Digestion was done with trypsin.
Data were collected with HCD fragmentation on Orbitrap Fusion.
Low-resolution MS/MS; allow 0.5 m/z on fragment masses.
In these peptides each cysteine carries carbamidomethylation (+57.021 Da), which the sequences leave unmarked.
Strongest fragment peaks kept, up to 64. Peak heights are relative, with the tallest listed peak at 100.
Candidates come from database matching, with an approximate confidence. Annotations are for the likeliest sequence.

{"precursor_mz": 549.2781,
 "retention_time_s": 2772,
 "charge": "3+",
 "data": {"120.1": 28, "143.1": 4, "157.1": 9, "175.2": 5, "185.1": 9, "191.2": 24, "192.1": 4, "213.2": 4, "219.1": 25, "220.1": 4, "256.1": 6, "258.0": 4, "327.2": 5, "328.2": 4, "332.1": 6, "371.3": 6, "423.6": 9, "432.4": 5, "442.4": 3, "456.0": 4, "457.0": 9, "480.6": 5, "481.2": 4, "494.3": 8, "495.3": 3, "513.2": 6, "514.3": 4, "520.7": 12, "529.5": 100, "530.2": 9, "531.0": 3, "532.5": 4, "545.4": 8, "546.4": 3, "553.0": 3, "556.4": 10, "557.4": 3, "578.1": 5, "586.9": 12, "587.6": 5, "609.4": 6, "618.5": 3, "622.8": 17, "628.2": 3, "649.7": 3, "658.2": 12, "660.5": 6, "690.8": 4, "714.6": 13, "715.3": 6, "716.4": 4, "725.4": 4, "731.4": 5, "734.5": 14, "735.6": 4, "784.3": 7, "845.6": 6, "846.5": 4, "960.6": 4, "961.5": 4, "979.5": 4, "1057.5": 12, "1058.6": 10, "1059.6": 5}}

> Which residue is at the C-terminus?
R, that is, arginine.

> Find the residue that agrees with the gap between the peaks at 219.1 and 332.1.
Spacing 113.0 -> leucine or isoleucine (L/I), residue mass 113.1.

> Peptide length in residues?
15 residues long.

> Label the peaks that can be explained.
- 175.2: y1
- 432.4: y3
- 545.4: y4
- 660.5: y5
- 731.4: y6
- 845.6: y7
- 423.6: y7^2
- 960.6: y8
- 1057.5: y9
- 529.5: y9^2
- 586.9: y10^2
- 658.2: y12^2
- 714.6: y13^2
- 219.1: b2
- 332.1: b3
- 157.1: y1-H2O
- 191.2: a2
- 520.7: y9-H2O^2 or y9-NH3^2
- 120.1: Imm-F
- 546.4: y4 M+1
- 846.5: y7 M+1
- 1058.6: y9 M+1

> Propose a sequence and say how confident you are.
  FALAADPDNADLKER (confidence 99%)